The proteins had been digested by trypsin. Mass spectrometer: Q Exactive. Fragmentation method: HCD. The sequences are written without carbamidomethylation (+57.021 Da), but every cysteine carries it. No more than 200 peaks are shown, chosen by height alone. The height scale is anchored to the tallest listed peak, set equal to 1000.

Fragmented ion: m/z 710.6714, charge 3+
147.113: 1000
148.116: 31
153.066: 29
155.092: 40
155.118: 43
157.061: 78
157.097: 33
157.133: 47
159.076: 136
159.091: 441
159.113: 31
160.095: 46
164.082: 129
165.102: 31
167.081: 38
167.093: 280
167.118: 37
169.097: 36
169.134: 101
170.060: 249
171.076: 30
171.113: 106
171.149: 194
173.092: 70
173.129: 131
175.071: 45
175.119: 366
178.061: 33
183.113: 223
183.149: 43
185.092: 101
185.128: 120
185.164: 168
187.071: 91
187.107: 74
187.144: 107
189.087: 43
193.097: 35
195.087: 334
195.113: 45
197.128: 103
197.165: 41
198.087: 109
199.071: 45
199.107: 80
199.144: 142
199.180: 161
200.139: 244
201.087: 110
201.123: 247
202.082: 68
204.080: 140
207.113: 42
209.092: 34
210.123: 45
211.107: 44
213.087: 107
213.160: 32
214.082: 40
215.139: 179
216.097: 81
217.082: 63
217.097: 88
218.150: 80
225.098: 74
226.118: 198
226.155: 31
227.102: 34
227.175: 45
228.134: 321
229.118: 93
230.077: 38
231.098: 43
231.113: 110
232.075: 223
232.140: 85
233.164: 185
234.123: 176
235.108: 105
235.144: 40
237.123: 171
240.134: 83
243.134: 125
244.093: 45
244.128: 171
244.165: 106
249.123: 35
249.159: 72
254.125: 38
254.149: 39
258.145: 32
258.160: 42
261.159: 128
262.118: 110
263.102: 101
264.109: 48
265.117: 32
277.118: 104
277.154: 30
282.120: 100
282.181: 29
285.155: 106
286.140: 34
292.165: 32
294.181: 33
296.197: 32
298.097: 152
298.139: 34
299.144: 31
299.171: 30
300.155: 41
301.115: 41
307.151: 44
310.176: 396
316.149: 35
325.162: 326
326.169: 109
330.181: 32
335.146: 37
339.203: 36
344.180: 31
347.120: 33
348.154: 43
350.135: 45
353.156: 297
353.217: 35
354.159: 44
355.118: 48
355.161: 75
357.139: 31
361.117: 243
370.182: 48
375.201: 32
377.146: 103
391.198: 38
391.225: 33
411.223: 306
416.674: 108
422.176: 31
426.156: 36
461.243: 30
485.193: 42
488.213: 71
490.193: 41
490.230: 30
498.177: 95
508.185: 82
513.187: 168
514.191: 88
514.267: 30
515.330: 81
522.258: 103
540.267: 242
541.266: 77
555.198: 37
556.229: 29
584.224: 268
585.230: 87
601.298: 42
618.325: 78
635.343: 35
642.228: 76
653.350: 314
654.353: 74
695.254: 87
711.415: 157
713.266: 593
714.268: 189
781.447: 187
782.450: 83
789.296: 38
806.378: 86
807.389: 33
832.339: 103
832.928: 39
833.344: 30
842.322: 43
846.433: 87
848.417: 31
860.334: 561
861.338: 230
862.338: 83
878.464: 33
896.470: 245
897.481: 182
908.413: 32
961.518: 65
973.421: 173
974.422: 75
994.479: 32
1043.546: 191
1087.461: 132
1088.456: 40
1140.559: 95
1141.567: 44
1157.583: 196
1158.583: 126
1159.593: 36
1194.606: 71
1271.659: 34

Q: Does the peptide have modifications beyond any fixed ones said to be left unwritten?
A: Modifications to report: none.

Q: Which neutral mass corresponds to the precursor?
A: The m/z less the proton mass (1.00728), all multiplied by 3, is 2128.992 Da.

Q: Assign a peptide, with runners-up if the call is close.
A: ASGHCAEFLNFDKIETYK
Posterior probability: 99%

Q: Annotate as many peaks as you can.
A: 147.113 (y1+); 713.266 (b7+); 860.334 (b8+); 310.176 (y2+); 325.162 (a4+); 653.350 (y5+); 411.223 (y3+); 353.156 (b4+); 584.224 (b6+); 896.470 (y7+); 361.117 (int(CAE)); 540.267 (y4+); 861.338 (b8+ isotope); 1157.583 (y9+); 1043.546 (y8+); 714.268 (b7+ isotope); 781.447 (y6+); 897.481 (y7+ isotope); 973.421 (b9+); 513.187 (b5+); 159.076 (b2+); 1087.461 (b10+); 1158.583 (y9+ isotope); 326.169 (int(IET-H2O)); 198.087 (b3-H2O+); 832.339 (a8+); 522.258 (y4-H2O+); 377.146 (int(NFD)); 282.120 (int(SGH)); 498.177 (int(HCAE)); 1140.559 (y9-NH3+); 514.191 (b5+ isotope); 585.230 (b6+ isotope); 695.254 (b7-H2O+); 862.338 (b8+ 2nd isotope); 782.450 (y6+ isotope); 508.185 (int(CAEF)); 216.097 (b3+); 541.266 (y4+ isotope); 974.422 (b9+ isotope); 654.353 (y5+ isotope); 264.109 (int(SGH-H2O)); 355.118 (int(GHC)); 1141.567 (y9-NH3+ isotope); 354.159 (b4+ isotope); 842.322 (b8-H2O+); 348.154 (int(AEF)); 485.193 (a5+); 1088.456 (b10+ isotope); 391.198 (int(FDK)); 335.146 (b4-H2O+); 426.156 (int(GHCA)); 1159.593 (y9+ 2nd isotope); 635.343 (y5-H2O+); 391.225 (y6++); 878.464 (y7-H2O+); 375.201 (int(FLN)); 292.165 (y2-H2O+); 357.139 (b7++); 148.116 (y1+ isotope); 344.180 (int(IET)); 833.344 (a8+ isotope); 490.230 (int(LNFD)); 556.229 (a6+)

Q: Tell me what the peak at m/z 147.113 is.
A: The m/z 147.113 peak is y1+, meaning the last residue (K), charge 1+.

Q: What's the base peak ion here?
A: For m/z 147.113, the assignment is y1+: the last residue (K), charge 1+.

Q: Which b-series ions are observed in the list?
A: b2, b3, b4, b5, b6, b7, b8, b9 and b10.

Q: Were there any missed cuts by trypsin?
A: Yes; the enzyme missed 1, after K13.